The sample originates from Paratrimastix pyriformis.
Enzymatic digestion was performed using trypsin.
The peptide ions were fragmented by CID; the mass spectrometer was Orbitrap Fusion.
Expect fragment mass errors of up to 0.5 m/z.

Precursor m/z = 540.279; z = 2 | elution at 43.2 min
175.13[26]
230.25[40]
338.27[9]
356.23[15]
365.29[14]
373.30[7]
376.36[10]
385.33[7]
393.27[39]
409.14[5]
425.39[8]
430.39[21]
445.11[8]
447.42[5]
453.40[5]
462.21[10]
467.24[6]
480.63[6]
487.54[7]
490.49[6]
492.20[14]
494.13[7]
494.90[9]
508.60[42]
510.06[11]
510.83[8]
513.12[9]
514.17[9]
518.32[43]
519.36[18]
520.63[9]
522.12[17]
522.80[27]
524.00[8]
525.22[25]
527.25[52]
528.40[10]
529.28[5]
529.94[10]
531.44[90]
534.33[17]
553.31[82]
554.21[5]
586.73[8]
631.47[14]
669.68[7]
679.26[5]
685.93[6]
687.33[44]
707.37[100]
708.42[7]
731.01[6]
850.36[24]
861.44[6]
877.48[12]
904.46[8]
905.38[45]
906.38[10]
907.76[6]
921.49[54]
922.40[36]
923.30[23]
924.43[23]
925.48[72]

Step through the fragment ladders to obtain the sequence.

The 2+ precursor at m/z 540.279 corresponds to a neutral mass of 1078.543 Da.

The y series is read from the C-terminus and starts from water plus a proton (19.018):
y1 175.13: +156.11 = R
y3 373.30: +198.17 = a gap consistent with P + T, or V + V
y4 430.39: +57.09 = G
y5 527.25: +96.86 = P
y6 687.33: +160.08 = C(+57.02)
Remainder from the last y ion to MH+: 392.22 = Y with the terminal +229.16

The b-ion series, read from the N-terminus, with a start of 1.007 (one proton):
b1 393.27: +392.26 = Y with the terminal +229.16
b2 553.31: +160.04 = C(+57.02)
b4 707.37: +154.06 = a gap consistent with G + P
b6 905.38: +198.01 = a gap consistent with P + T, or V + V
From the last b ion up to MH+ less water: 156.16 = R

These steps get as far as [+229.1629]-YC[+57.0215]PG(198.01 Da)R, leaving the gaps open.

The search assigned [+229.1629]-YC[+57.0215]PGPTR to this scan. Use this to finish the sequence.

198.01 Da is PT, whose residues add up to 198.100.
The whole peptide comes to 1078.543 Da, against 1078.543 measured.

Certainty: 98%
Annotation: y1 175.13, y3-NH3 356.23, a1 365.29, y3 373.30, b1 393.27, y4 430.39, a2 525.22, y5 527.25, y5 M+1 528.40, prec-H2O++ 531.44, b2 553.31, b2 M+1 554.21, y6 687.33, b4 707.37, b4 M+1 708.42, a6 877.48, b6 905.38, b6 M+1 906.38